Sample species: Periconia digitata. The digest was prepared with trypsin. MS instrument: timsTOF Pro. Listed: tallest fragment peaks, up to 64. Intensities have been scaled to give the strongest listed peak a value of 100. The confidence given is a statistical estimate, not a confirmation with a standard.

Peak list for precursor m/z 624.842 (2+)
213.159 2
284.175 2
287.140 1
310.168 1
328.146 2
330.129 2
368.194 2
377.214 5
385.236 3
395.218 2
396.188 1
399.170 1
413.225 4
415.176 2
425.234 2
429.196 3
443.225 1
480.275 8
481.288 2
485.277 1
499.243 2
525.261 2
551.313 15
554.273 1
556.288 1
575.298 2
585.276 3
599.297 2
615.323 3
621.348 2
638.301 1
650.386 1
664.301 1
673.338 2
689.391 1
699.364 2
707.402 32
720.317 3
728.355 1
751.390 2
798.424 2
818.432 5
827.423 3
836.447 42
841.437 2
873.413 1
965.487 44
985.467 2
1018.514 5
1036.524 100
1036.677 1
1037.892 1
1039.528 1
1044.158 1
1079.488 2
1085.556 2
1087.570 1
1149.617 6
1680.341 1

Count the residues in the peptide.
It has 12 residues.

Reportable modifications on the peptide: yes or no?
No reportable modification.

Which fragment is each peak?
  310.168 y2 +YK
  480.275 y4 +GL
  551.313 y5 +A
  650.386 y6 +V
  707.402 y7 +G
  836.447 y8 +E
  965.487 y9 +E
  1036.524 y10 +A
  1149.617 y11 +I
  575.298 y11++
  213.159 b2 +VI
  599.297 b6
  818.432 y8-H2O
  1018.514 y10-H2O
  751.390 b8-H2O
  330.129 int AEE

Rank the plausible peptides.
{"VIAEEGVAGLYK": 0.99}

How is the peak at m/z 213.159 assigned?
At m/z 213.159 the ion is b2, which denotes the first 2 residues (VI), charge 1+.

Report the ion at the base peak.
For m/z 1036.524, the assignment is y10: the last 10 residues (AEEGVAGLYK), charge 1+.

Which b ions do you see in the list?
b2 and b6.